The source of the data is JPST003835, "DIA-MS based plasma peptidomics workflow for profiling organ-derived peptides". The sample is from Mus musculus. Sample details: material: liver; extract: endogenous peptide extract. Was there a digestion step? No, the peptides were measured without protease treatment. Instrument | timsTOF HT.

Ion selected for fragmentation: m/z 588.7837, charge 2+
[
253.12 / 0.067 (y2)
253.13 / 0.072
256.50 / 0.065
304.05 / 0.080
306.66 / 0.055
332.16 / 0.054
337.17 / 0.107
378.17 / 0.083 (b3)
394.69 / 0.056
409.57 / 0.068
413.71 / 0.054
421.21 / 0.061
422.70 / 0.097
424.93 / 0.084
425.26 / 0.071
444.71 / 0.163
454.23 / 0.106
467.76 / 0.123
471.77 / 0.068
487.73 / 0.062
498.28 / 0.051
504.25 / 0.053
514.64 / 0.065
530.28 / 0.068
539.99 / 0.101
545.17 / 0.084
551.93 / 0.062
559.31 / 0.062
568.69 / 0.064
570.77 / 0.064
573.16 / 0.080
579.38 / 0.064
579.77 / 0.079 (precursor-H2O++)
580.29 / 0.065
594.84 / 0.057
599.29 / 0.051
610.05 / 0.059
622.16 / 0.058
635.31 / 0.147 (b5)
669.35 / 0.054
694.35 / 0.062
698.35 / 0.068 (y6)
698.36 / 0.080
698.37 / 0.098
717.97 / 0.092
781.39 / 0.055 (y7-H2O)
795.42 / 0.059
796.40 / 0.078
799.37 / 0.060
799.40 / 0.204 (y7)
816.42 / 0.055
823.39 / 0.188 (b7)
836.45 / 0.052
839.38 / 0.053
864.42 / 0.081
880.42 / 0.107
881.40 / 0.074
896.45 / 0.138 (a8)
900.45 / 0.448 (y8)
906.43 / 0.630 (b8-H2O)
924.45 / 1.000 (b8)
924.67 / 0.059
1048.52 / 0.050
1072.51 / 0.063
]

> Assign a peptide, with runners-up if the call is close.
[Acetyl]-SFTTRSTTFS
Match probability: 99%

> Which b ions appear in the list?
b3, b5, b7 and b8.